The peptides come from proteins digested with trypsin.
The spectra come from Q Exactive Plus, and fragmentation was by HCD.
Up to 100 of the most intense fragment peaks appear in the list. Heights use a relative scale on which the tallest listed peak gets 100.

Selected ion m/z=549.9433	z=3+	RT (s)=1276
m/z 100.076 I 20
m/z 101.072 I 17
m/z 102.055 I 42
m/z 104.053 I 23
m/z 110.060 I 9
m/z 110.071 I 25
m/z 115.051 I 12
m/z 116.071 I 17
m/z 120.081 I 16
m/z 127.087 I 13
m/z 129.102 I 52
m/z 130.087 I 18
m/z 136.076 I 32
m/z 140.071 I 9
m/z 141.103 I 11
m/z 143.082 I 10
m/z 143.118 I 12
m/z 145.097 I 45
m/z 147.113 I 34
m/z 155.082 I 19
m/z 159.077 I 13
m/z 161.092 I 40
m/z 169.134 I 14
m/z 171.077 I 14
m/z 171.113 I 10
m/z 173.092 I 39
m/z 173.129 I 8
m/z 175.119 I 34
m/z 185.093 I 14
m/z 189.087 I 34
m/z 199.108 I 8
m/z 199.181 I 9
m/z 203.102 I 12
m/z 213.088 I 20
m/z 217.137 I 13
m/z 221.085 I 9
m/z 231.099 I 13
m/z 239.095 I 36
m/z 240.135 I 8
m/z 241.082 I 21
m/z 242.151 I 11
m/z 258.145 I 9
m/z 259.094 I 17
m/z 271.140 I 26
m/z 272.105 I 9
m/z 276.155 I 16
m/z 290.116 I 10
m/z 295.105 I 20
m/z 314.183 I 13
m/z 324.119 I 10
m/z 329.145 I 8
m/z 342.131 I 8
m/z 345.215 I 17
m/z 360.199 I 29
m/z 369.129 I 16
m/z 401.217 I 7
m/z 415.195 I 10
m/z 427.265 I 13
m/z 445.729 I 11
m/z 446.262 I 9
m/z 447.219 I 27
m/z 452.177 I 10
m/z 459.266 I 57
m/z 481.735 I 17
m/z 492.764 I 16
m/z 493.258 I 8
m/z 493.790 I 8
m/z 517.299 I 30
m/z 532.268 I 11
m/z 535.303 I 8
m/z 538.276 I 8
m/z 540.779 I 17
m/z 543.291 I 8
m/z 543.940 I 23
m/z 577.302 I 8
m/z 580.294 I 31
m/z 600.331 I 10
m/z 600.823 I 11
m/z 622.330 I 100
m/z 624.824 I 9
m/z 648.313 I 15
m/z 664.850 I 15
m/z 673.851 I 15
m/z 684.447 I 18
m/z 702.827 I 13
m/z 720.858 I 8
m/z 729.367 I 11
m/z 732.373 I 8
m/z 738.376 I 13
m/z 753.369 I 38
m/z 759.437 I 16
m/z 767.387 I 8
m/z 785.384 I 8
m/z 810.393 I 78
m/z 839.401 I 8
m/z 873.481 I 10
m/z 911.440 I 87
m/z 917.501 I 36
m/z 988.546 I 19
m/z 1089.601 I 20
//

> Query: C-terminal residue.
Lysine [K].

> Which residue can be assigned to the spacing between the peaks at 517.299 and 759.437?
A gap of 242.138 fits lysine (K) with a diglycine remnant of ubiquitin, residue mass 242.138.

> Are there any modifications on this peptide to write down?
Yes. On the peptide: a diglycine remnant of ubiquitin on K10.

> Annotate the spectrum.
Imm-Q at 101.072 | Imm-E at 102.055 | y1-H2O at 129.102 | y1-NH3 at 130.087 | a2 at 145.097 | y1 at 147.113 | b2-H2O at 155.082 | b2 at 173.092 | internal-AAV at 242.151 | y2-H2O at 258.145 | y2 at 276.155 | internal-SAK[+114.0429] at 401.217 | y4 at 446.262 | y5 at 517.299 | p-H2O+++ at 543.940 | y11-H2O++ at 600.331 | y11-NH3++ at 600.823 | y12-H2O++ at 664.850 | y12++ at 673.851 | y13-H2O++ at 729.367 | y13++ at 738.376 | y6 at 759.437 | y8 at 917.501 | y9 at 988.546 | y10 at 1089.601

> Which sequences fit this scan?
#1 ATEEQTASAK[+114.0429]AAVEK | very high

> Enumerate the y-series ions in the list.
y1, y2, y4, y5, y6, y8, y9, y10, y12 and y13.

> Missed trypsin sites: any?
No.